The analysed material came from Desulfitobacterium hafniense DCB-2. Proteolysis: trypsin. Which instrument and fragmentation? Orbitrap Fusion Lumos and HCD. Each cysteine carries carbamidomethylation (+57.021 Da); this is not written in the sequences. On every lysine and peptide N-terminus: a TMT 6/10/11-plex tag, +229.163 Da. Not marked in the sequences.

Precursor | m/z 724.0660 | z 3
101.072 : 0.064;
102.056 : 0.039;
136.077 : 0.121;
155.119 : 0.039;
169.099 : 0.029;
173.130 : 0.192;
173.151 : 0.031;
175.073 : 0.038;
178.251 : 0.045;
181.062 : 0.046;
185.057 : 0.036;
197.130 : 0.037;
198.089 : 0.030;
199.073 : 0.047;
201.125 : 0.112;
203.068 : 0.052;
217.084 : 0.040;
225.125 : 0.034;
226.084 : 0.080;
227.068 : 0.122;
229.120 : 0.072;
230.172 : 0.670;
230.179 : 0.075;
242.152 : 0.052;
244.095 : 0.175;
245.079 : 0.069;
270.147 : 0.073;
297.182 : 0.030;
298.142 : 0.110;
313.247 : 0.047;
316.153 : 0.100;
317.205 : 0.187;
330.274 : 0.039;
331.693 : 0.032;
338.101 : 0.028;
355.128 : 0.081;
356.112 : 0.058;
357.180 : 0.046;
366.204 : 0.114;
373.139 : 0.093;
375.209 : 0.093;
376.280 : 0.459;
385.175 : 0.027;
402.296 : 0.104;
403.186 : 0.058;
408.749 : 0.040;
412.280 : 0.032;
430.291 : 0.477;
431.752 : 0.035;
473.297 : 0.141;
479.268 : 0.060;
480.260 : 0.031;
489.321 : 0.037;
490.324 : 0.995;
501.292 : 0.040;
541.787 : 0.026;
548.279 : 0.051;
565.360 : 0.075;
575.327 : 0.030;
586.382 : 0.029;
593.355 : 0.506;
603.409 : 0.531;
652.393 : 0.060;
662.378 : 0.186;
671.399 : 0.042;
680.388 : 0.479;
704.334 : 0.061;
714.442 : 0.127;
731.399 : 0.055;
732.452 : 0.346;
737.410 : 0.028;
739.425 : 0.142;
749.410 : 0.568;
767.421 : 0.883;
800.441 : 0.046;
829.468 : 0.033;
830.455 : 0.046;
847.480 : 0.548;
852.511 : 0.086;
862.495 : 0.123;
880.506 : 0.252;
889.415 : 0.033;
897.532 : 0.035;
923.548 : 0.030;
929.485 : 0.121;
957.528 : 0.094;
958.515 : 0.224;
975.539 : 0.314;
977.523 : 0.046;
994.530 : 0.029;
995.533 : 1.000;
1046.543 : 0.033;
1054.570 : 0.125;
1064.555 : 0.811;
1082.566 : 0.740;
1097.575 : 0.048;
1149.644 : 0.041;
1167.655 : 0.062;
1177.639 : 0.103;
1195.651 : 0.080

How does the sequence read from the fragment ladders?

The precursor m/z of 724.0660 at charge 3+ translates to a neutral mass of 2169.176 Da.

y ions: C-terminus first, starting mass water plus a proton (19.018):
y1 376.280: +357.262 = K(+229.16)
y2 490.324: +114.044 = N
y3 603.409: +113.085 = L/I
y4 732.452: +129.043 = E
y5 847.480: +115.028 = D
y6 975.539: +128.059 = Q
The whole peptide (MH+) lies 1194.64 above the last y ion, matching an unread stretch

The b ladder begins at 1.007 (a proton) and is read from the N-terminus:
b1 317.205: +316.198 = S with the terminal +229.16
b2 430.291: +113.086 = L/I
b3 593.355: +163.064 = Y
b4 680.388: +87.033 = S
b5 767.421: +87.033 = S
b6 880.506: +113.085 = L/I
b7 995.533: +115.027 = D
b8 1082.566: +87.033 = S
b9 1195.651: +113.085 = L/I

Match = SIYSSLDSIQDELNK, mass (calc.) = 2169.157 Da. The ladders do not distinguish L from I.

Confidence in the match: near certain
Fragment matches:
376.280 → y1 +K
490.324 → y2 +N
603.409 → y3 +L
732.452 → y4 +E
847.480 → y5 +D
975.539 → y6 +Q
317.205 → b1 +S
430.291 → b2 +I
593.355 → b3 +Y
680.388 → b4 +S
767.421 → b5 +S
880.506 → b6 +L
995.533 → b7 +D
1082.566 → b8 +S
1195.651 → b9 +I
473.297 → y2-NH3
586.382 → y3-NH3
714.442 → y4-H2O
829.468 → y5-H2O
830.455 → y5-NH3
957.528 → y6-H2O
958.515 → y6-NH3
479.268 → y6-H2O++
412.280 → b2-H2O
662.378 → b4-H2O
749.410 → b5-H2O
862.495 → b6-H2O
977.523 → b7-H2O
1064.555 → b8-H2O
1177.639 → b9-H2O
402.296 → a2
565.360 → a3
652.393 → a4
739.425 → a5
852.511 → a6
1054.570 → a8
1167.655 → a9
173.130 → int SL-CO
175.073 → int SS
185.057 → int DS-H2O
201.125 → int SL
203.068 → int DS
217.084 → int DE-CO
227.068 → int DE-H2O
229.120 → int LD
242.152 → int IQ
244.095 → int QD
245.079 → int DE
298.142 → int SLD-H2O
316.153 → int SLD
355.128 → int QDE-H2O
357.180 → int IQD
373.139 → int QDE
403.186 → int SSLD
101.072 → Imm-Q
102.056 → Imm-E
136.077 → Imm-Y
230.172 → whole tag